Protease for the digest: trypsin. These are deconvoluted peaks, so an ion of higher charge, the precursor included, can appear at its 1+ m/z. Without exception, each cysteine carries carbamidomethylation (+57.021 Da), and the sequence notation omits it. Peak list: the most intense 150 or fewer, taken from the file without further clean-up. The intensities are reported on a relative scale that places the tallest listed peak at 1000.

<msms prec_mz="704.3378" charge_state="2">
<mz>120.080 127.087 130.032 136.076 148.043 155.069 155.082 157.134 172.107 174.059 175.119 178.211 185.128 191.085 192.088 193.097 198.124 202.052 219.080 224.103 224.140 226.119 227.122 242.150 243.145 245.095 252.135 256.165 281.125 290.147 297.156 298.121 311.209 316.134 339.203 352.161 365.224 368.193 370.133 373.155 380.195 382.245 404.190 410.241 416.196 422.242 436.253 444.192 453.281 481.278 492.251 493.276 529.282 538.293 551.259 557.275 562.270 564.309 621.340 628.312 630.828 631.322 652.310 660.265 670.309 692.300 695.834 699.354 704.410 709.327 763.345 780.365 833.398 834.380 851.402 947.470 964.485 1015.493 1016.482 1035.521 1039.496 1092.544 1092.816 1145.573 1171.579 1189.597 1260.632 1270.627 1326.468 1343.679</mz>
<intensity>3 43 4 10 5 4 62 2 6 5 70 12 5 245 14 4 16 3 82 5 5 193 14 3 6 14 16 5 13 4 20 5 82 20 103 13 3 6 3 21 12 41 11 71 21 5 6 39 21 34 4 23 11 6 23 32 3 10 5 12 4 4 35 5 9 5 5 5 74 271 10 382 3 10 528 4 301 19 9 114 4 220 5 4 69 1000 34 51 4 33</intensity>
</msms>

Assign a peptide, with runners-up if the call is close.
M(ox)APGALAAGTFNDR
Posterior probability: 99%

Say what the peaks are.
175.119 y1; 290.147 y2; 404.190 y3; 551.259 y4; 652.310 y5; 709.327 y6; 780.365 y7; 851.402 y8; 964.485 y9; 1035.521 y10; 1092.544 y11; 1189.597 y12; 1260.632 y13; 219.080 b2; 316.134 b3; 373.155 b4; 444.192 b5; 557.275 b6; 628.312 b7; 699.354 b8; 692.300 y6-NH3; 763.345 y7-NH3; 833.398 y8-H2O; 834.380 y8-NH3; 1171.579 y12-H2O; 155.082 b2-CH4SO; 252.135 b3-CH4SO; 298.121 b3-H2O; 380.195 b5-CH4SO; 493.276 b6-CH4SO; 191.085 a2; 416.196 a5; 529.282 a6; 157.134 internal AL-CO; 185.128 internal AL; 226.119 internal APG; 242.150 internal GAL; 256.165 internal ALA; 297.156 internal APGA; 339.203 internal PGAL; 410.241 internal PGALA; 481.278 internal PGALAA; 120.080 imm(F); 192.088 a2 13C; 227.122 internal APG 13C

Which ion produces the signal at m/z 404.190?
At m/z 404.190 the ion is y3, which denotes the last 3 residues (NDR), charge 1+.